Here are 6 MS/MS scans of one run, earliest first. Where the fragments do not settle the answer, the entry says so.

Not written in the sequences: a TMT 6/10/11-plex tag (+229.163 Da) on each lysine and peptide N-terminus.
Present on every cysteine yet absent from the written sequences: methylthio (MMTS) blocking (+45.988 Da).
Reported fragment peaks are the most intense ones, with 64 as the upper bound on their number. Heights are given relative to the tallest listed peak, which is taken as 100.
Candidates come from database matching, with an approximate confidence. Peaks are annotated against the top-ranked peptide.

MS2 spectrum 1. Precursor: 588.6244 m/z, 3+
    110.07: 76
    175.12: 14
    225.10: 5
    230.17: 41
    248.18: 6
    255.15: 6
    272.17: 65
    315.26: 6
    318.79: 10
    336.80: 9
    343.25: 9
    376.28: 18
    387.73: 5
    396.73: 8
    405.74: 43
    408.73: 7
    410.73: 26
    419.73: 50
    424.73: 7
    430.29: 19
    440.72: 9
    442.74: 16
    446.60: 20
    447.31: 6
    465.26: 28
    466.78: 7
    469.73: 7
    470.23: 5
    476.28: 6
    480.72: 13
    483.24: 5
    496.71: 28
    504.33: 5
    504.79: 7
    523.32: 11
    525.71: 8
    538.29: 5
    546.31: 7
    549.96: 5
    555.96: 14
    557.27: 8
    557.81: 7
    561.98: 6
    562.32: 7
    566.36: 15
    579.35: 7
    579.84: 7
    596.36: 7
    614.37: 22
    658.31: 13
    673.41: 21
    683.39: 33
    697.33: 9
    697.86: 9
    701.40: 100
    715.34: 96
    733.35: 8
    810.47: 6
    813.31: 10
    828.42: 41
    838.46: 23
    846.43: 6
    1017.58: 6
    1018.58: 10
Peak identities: {"701.40": "b5", "715.34": "y7-H3PO4", "110.07": "imm(H)", "272.17": "y2", "419.73": "b6++", "230.17": "whole tag", "828.42": "y8-H3PO4", "683.39": "b5-H2O", "410.73": "b6-H2O++", "838.46": "b6", "614.37": "b4", "673.41": "a5", "430.29": "b2", "175.12": "y1", "555.96": "prec-H3PO4+++", "658.31": "y6-H3PO4", "813.31": "y7", "697.86": "b12-H3PO4++", "343.25": "b1", "557.27": "y5-H3PO4", "546.31": "b9-H2O++", "596.36": "b4-H2O", "504.79": "b8++", "810.47": "a6", "476.28": "b7++", "255.15": "y2-NH3", "315.26": "a1", "470.23": "y4-H3PO4", "483.24": "y9-H3PO4++", "225.10": "internal SH"}
Candidate: LSPSSHIGTSES[+79.9663]PR
Probability correct: 0.95
Could also be: none
Mods: phosphorylation on S12 | Matched intensity: 67% | Backbone bonds with an ion: 9 of 13 | Precursor neutral mass: 1762.851 Da

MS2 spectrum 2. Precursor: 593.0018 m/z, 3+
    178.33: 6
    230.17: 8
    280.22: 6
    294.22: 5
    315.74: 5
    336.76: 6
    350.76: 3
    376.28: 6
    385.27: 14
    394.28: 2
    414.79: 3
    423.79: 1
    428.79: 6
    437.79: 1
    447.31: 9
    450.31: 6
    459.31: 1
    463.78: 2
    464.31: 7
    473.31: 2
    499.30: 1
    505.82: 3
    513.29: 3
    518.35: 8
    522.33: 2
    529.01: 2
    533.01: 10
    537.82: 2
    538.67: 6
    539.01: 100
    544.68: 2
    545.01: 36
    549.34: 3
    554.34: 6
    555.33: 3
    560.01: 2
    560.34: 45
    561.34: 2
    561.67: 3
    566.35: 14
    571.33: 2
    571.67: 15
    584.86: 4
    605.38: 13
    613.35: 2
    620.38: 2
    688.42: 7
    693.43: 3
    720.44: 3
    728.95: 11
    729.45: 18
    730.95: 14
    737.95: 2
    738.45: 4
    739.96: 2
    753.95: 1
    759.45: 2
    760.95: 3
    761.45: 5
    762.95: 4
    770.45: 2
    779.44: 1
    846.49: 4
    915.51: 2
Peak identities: {"560.34": "prec-H3PO4+++", "571.67": "prec-CH4SO+++", "385.27": "b3-H3PO4++", "605.38": "y4", "447.31": "y2", "230.17": "whole tag", "518.35": "y3", "464.31": "b5-H3PO4++", "688.42": "y5-CH4SO", "376.28": "y1", "428.79": "b4-H3PO4++", "294.22": "b1++", "846.49": "y7-CH4SO", "350.76": "b2++", "513.29": "b5++", "537.82": "b6-H3PO4++", "759.45": "y6-CH4SO"}
Candidate: KLS[+79.9663]SAM[+15.9949]SAAK
Probability correct: 0.70
Could also be: KLSS[+79.9663]AM[+15.9949]SAAK 0.30
Same sequence; the site is what is uncertain.
Precursor neutral mass: 1775.984 Da

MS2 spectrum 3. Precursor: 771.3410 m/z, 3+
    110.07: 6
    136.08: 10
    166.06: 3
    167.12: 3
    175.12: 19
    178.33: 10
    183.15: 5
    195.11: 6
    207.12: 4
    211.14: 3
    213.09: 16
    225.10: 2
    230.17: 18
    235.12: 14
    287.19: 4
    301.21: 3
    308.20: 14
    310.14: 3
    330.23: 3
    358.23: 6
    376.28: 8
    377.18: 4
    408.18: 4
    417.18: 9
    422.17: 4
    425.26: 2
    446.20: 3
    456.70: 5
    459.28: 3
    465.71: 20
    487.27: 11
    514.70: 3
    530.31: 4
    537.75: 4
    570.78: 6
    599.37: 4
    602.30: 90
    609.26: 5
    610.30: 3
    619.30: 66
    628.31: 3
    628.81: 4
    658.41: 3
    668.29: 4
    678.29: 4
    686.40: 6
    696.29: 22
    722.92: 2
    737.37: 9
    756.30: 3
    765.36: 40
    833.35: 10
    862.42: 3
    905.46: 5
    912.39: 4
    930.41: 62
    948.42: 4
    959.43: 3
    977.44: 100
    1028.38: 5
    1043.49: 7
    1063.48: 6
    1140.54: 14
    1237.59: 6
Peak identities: {"977.44": "b7", "602.30": "b4", "619.30": "y11-H3PO4++", "930.41": "y8-H3PO4", "765.36": "b5", "696.29": "y6-H3PO4", "465.71": "y8-H3PO4++", "175.12": "y1", "230.17": "whole tag", "213.09": "internal PD", "308.20": "internal PPL", "235.12": "internal PH", "1140.54": "y10-H3PO4", "487.27": "b3", "833.35": "y7-H3PO4", "136.08": "imm(Y)", "417.18": "y7-H3PO4++", "737.37": "a5", "1043.49": "y9-H3PO4", "1237.59": "y11-H3PO4", "358.23": "b2", "570.78": "y10-H3PO4++", "110.07": "imm(H)", "195.11": "internal PP", "609.26": "y5-H3PO4", "1028.38": "y8", "183.15": "internal PL-CO", "287.19": "b1", "207.12": "internal PH-CO", "377.18": "y3", "668.29": "y11++", "167.12": "internal PP-CO", "211.14": "internal PL", "959.43": "b7-H2O", "459.28": "a3", "862.42": "b6", "514.70": "y8++", "330.23": "a2", "446.20": "y4-H3PO4", "310.14": "internal PDP", "225.10": "internal HS"}
Candidate: GAEDYPDPPLPHSYS[+79.9663]SDR
Probability correct: 0.85
Could also be: GAEDYPDPPLPHSYSS[+79.9663]DR 0.05
Same sequence; the site is what is uncertain.
Mods: phosphorylation on S15 | Matched intensity: 87% | Backbone bonds with an ion: 10 of 17 | Precursor neutral mass: 2311.001 Da

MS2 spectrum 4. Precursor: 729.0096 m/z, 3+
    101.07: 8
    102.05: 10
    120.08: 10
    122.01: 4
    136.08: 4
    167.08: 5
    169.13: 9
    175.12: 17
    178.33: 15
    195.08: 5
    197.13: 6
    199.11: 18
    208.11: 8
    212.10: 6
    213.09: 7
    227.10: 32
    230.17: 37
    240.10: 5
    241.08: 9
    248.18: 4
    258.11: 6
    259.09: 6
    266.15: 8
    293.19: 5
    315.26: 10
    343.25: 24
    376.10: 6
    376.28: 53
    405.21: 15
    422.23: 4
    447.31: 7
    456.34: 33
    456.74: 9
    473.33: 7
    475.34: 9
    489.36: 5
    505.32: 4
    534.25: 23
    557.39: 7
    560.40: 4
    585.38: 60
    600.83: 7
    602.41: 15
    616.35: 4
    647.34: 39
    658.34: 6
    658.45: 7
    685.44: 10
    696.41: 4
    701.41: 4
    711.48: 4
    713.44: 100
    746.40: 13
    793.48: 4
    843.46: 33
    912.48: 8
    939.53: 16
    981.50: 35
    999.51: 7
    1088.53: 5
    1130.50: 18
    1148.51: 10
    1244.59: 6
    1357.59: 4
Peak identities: {"713.44": "b4", "585.38": "b3", "647.34": "y5", "230.17": "whole tag", "456.34": "b2", "843.46": "y7", "227.10": "internal PE", "343.25": "b1", "534.25": "y4", "199.11": "internal PE-CO", "175.12": "y1", "939.53": "b6", "405.21": "y3", "746.40": "y6", "102.05": "imm(E)", "1148.51": "y10-H3PO4", "315.26": "a1", "685.44": "a4", "169.13": "internal PV-CO", "456.74": "y8-H3PO4++", "101.07": "imm(Q)", "912.48": "y8-H3PO4", "557.39": "a3", "999.51": "y9-H3PO4", "1244.59": "b9-H3PO4", "376.10": "internal PEC", "197.13": "internal PV", "258.11": "internal EQ", "1088.53": "b7", "240.10": "internal EQ-H2O", "422.23": "y7++", "696.41": "b4-NH3"}
Candidate: IIEQPECSS[+79.9663]PVIETER
Probability correct: 0.98
Could also be: none
Mods: phosphorylation on S9 | Matched intensity: 67% | Backbone bonds with an ion: 12 of 15 | Precursor neutral mass: 2184.007 Da

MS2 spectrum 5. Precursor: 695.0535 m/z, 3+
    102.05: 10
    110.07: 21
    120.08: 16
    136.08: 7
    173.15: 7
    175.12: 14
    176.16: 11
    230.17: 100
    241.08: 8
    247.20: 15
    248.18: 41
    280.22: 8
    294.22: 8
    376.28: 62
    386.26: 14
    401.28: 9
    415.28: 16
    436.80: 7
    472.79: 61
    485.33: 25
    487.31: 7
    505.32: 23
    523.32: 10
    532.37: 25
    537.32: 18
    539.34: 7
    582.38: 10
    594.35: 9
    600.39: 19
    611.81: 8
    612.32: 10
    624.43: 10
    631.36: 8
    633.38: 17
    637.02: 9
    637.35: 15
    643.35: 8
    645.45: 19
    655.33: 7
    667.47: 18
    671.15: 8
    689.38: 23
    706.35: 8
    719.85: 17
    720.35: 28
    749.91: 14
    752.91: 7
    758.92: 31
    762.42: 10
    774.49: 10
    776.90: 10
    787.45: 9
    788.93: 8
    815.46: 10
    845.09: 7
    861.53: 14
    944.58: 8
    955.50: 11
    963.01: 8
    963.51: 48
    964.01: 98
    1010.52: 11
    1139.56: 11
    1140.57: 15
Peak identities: {"230.17": "whole tag", "472.79": "b4++", "720.35": "b8++ isotope", "689.38": "prec-NH3+++", "600.39": "internal ELK", "537.32": "b5++", "719.85": "b8++", "415.28": "b3++", "175.12": "y1", "612.32": "b6++ isotope", "102.05": "imm(E)", "582.38": "internal ELK-H2O", "944.58": "b4", "611.81": "b6++", "294.22": "b1++", "655.33": "b7++"}
Candidate: KLEDECSELKR
Probability correct: 0.99
Could also be: none
Mods: only the fixed ones | Matched intensity: 31% | Backbone bonds with an ion: 8 of 10 | Precursor neutral mass: 2082.139 Da

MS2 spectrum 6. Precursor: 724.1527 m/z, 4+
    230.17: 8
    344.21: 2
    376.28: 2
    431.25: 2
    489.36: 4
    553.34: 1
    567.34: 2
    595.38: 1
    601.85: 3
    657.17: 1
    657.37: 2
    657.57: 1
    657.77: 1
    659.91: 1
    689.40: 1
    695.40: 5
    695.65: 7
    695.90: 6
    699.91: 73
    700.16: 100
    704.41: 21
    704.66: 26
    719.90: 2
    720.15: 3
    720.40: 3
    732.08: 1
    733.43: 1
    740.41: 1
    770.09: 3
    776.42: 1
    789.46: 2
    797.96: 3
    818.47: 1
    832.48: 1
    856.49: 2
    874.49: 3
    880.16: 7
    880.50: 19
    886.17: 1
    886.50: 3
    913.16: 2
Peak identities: {"230.17": "whole tag", "489.36": "y2", "720.15": "prec-NH3++++ isotope", "601.85": "b7-H3PO4++", "720.40": "prec-NH3++++ 2nd isotope", "376.28": "y1", "719.90": "prec-NH3++++", "567.34": "b6++", "344.21": "b1", "431.25": "b2", "776.42": "b5"}
Candidate: NSPTFKS[+79.9663]FEEKVENLK
Probability correct: 0.85
Could also be: something else 0.15
Mods: phosphorylation on S7 | Matched intensity: 10% | Backbone bonds with an ion: 6 of 15 | Precursor neutral mass: 2892.582 Da

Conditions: Species: Mus musculus. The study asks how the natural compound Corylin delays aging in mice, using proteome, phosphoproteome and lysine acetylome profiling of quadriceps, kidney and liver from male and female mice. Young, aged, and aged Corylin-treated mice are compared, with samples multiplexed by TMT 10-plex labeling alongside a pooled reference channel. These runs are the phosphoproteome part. Recorded for this sample: strain: C57BL/6J; material: quadriceps muscle; extract: TiO2 phosphopeptide enrichment (acetyl-lysine flow-through); sex: male; mixed groups: young, aged, aged + Corylin, pooled reference. Digestion of the proteins employed trypsin. Instrument | Orbitrap Fusion Lumos.